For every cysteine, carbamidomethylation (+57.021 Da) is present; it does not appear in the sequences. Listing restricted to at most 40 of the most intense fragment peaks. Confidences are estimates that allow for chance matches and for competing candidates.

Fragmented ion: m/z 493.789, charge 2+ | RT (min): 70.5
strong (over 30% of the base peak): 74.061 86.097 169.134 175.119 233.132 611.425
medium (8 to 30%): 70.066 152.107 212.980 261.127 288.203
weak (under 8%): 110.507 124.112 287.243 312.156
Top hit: M[+15.9949]IDPLLLR (secure, 99%)
Modified residues: oxidation on M1
Elemental formula: C44H79N11O12S
Calculated monoisotopic mass: 985.5630 Da
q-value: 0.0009
Neutral mass: 985.563 Da
Explained peaks:
175.119	y1
288.203	y2
611.425	y5
261.127	b2
312.156	b3-CH4SO
233.132	a2
70.066	imm(P)
86.097	imm(L/I)

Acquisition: This sample is of Microbacterium sp. LEw-1055 origin. Sample conditions: strain: Viu22. The digestion used trypsin. Mass spectrometer: Q Exactive HF.